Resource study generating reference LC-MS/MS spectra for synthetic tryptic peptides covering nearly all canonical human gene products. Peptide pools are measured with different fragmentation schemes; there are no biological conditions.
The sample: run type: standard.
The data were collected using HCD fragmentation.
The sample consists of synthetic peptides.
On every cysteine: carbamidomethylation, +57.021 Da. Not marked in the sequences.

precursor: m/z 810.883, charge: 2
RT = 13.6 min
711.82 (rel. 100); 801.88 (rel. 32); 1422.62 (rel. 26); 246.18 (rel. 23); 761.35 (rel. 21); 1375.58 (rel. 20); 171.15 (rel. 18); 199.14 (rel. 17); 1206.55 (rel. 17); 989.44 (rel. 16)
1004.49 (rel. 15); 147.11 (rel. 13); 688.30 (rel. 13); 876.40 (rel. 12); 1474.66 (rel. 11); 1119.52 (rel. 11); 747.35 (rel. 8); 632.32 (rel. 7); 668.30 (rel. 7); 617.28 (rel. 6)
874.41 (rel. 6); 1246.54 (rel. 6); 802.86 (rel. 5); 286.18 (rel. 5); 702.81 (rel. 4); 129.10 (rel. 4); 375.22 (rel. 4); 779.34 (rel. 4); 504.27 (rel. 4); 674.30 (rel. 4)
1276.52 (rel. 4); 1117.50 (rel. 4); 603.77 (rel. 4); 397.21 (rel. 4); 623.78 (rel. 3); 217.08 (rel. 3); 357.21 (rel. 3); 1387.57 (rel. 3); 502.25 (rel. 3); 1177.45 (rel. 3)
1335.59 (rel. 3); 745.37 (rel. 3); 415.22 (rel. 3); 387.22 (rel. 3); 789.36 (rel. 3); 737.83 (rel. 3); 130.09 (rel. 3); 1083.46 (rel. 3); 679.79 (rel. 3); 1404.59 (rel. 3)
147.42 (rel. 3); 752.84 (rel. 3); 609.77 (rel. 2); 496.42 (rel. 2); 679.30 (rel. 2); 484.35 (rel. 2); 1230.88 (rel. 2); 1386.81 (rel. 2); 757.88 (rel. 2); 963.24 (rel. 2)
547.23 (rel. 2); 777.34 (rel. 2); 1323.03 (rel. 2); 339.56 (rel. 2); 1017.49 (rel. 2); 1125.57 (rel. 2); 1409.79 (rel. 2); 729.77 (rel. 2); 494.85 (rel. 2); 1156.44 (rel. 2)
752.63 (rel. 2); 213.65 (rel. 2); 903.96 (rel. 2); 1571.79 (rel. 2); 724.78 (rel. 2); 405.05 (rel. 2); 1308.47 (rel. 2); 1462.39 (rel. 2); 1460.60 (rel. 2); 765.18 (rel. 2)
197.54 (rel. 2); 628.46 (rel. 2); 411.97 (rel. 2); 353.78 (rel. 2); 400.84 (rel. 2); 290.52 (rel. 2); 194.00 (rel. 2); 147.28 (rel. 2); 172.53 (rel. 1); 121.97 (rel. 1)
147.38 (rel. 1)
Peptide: VVSESDKEDQEEVK
Estimated probability: 99%
Monoisotopic mass: 1619.7526 Da; Bonds covered: 13 of 13; Order not fixed by the main ion series: none
Annotated peaks: 711.82 [y12++]; 801.88 [prec-H2O++]; 1422.62 [y12]; 246.18 [y2]; 761.35 [y13++]; 1375.58 [b12]; 171.15 [a2]; 199.14 [b2]; 1206.55 [y10]; 989.44 [b9]; 1004.49 [y8]; 147.11 [y1]; 688.30 [b12++]; 876.40 [y7]; 1474.66 [b13]; 1119.52 [y9]; 747.35 [y6]; 632.32 [y5]; 668.30 [y11++]; 617.28 [b6]; 874.41 [b8]; 1246.54 [b11]; 286.18 [b3]; 702.81 [y12-H2O++]; 129.10 [y1-H2O]; 375.22 [y3]; 504.27 [y4]; 1117.50 [b10]; 603.77 [y10++]; 397.21 [b4-H2O]; 623.78 [b11++]; 217.08 [int. SE]; 357.21 [y3-H2O]; 502.25 [b5]; 1335.59 [y11]; 745.37 [b7]; 415.22 [b4]; 387.22 [a4]; 737.83 [b13++]; 130.09 [y1-NH3]; 679.79 [b12-NH3++]; 752.84 [y13-NH3++]